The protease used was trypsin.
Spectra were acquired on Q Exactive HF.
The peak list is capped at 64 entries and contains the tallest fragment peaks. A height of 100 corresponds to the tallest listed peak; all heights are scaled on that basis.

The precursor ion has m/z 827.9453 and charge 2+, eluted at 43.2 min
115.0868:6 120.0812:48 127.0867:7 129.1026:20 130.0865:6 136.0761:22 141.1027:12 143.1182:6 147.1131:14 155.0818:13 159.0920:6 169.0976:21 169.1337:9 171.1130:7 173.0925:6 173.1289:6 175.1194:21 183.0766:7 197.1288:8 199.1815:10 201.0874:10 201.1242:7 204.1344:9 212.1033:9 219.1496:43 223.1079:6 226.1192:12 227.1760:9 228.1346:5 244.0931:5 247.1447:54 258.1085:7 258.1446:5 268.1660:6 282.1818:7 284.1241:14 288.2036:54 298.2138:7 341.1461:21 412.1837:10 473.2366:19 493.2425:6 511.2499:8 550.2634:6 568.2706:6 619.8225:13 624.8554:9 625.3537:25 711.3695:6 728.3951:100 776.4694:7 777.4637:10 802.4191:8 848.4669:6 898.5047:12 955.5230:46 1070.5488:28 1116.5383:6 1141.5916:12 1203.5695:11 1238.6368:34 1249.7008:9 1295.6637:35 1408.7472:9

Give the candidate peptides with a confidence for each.
VFLGPADGAVPVEDLR, secure, 99%

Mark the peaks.
728.3951	y6
247.1447	b2
288.2036	y2
120.0812	imm F
955.5230	y9
219.1496	a2
1295.6637	y13
1238.6368	y12
1070.5488	y10
341.1461	int(GPAD)
175.1194	y1
169.0976	int(PA)
284.1241	int(PAD)
155.0818	int(GP)
619.8225	y12(2+)
898.5047	y8
141.1027	int(PA-CO)
1141.5916	y11
226.1192	int(GPA)
412.1837	int(PADGA)
1408.7472	y14
169.1337	int(VP-CO)
197.1288	int(VP)
511.2499	int(PADGAV)
171.1130	int(LG)
127.0867	int(GP-CO)
711.3695	y6-NH3
143.1182	int(LG-CO)
268.1660	int(LGP)
228.1346	int(GAV)
244.0931	int(ADG)

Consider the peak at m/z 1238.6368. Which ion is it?
Peak at m/z 1238.6368, assigned y12: the last 12 residues (PADGAVPVEDLR), charge 1+.